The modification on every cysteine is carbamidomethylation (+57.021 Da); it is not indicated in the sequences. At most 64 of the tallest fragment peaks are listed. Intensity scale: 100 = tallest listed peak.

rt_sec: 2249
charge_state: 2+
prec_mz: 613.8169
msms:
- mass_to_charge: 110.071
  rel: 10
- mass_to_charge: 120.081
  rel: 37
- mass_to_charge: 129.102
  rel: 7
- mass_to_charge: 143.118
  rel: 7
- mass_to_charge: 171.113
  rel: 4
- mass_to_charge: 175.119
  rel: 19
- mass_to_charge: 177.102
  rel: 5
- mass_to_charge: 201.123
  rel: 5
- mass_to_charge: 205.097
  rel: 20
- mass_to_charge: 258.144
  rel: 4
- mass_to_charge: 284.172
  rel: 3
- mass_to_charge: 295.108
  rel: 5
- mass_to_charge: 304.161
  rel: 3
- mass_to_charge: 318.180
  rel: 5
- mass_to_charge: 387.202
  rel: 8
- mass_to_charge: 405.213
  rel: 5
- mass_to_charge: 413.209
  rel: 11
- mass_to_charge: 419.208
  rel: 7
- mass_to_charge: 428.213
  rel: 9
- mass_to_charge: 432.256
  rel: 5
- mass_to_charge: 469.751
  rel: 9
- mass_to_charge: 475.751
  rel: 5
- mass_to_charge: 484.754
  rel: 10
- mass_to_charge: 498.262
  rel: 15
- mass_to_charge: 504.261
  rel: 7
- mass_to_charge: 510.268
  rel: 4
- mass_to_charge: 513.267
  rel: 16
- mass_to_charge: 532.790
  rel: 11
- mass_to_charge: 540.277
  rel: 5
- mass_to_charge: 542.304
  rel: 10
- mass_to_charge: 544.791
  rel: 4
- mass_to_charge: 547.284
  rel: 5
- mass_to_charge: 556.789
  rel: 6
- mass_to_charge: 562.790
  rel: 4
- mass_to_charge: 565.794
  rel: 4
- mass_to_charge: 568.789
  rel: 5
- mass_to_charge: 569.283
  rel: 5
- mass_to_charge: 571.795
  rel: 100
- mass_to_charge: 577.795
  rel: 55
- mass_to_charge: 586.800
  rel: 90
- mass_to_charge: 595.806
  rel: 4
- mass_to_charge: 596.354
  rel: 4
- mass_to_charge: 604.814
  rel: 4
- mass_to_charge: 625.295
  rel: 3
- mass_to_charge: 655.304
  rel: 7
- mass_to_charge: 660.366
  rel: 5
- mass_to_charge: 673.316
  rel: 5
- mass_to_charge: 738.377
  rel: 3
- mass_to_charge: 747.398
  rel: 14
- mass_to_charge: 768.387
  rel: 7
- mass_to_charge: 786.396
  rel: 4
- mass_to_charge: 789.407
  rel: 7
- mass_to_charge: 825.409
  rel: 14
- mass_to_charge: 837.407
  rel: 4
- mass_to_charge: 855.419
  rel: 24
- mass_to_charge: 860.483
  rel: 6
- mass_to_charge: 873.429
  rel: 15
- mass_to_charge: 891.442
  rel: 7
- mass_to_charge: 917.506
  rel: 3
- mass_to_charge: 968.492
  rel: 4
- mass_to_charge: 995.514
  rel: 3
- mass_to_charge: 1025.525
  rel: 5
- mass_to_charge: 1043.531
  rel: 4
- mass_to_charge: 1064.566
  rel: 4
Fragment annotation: none made
Possible peptides: none found

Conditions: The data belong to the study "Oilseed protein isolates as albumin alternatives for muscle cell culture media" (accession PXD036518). The study tests bulk oilseed protein isolates from rapeseed, cottonseed and soybean as cheap replacements for recombinant albumin in serum-free media for bovine muscle stem cells. The isolates were characterized by shotgun proteomics to relate their protein composition to their function in culture. Experimental condition: organism: Brassica napus; material: rapeseed protein isolate; extract: alkaline extraction, acid precipitation, soluble at pH 7.2, ultrafiltration 3 kDa. The digesting enzyme was trypsin. Spectra were acquired by HCD fragmentation; the instrument was Orbitrap Exploris 480.